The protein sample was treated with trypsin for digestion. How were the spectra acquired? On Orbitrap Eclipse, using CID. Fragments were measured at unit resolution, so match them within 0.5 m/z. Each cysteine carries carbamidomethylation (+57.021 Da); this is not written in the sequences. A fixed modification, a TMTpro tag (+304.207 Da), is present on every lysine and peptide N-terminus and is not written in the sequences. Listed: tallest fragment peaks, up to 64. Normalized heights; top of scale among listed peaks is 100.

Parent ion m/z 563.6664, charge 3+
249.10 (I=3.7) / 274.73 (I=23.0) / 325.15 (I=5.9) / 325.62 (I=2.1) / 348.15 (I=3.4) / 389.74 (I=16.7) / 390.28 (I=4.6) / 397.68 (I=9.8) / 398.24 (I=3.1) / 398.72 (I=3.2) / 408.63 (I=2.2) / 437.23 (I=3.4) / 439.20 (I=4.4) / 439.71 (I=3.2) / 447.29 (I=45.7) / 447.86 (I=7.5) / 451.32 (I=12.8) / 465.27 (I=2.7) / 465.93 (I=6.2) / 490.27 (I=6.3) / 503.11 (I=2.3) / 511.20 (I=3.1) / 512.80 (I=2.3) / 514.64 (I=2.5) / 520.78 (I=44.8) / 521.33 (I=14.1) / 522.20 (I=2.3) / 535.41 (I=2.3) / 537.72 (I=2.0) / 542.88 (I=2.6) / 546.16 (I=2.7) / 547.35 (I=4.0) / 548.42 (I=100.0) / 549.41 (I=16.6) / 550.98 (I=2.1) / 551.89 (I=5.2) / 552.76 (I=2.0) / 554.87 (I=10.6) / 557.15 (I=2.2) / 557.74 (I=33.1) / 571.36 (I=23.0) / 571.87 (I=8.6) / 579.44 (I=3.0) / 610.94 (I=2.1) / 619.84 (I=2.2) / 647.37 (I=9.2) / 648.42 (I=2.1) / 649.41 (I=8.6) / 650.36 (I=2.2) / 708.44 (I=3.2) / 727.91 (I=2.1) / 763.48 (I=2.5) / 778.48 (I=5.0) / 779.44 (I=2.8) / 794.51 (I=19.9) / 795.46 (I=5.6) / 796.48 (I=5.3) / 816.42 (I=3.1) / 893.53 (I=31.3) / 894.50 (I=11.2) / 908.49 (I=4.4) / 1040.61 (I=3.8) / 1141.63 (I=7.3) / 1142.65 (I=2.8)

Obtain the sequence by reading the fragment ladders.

With m/z 563.6664 and charge 3+, the precursor has a neutral mass of 1687.977 Da.

y-ion series, C-terminus onward, starting at 19.018 (water plus a proton):
y1 451.32: +432.30 = K(+304.21)
y2 548.42: +97.10 = P
y3 649.41: +100.99 = T
From the end of the y ladder to the whole peptide (MH+): 1039.57 = a gap, left open

b ions in order from the N-terminus, measured from a proton (1.007):
b ion 647.37: +646.36 = a mass that would fit R + W, after taking off the terminal +304.21
b ion 794.51: +147.14 = F
b ion 893.53: +99.02 = V
b ion 1040.61: +147.08 = F
MH+ minus water minus the last b ion: 630.36 = a gap, left open

The steps fix [646.36 Da]FVFTPK, where a mass stands for residues that they leave open.

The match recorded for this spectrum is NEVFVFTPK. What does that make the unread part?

The gap of 646.36 is [+304.2071]-NEV, calculated 646.361.
Its calculated mass is 1687.979 Da, and the precursor gives 1687.977.

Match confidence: secure, 99%
Annotation: 548.42 is y2 | 447.29 is b5++ | 520.78 is b6++ | 557.74 is precursor-H2O+++ | 893.53 is b5 | 571.36 is y7++ or b7++ | 274.73 is y2++ or b2++ | 794.51 is b4 | 389.74 is y4-H2O++ | 549.41 is y2 13C | 451.32 is y1 | 894.50 is b5 13C | 397.68 is b4++ | 647.37 is b3 | 649.41 is y3 | 795.46 is b4 13C | 778.48 is y4-H2O | 1040.61 is b6 | 650.36 is y3 13C | 619.84 is b8++ | 648.42 is b3 13C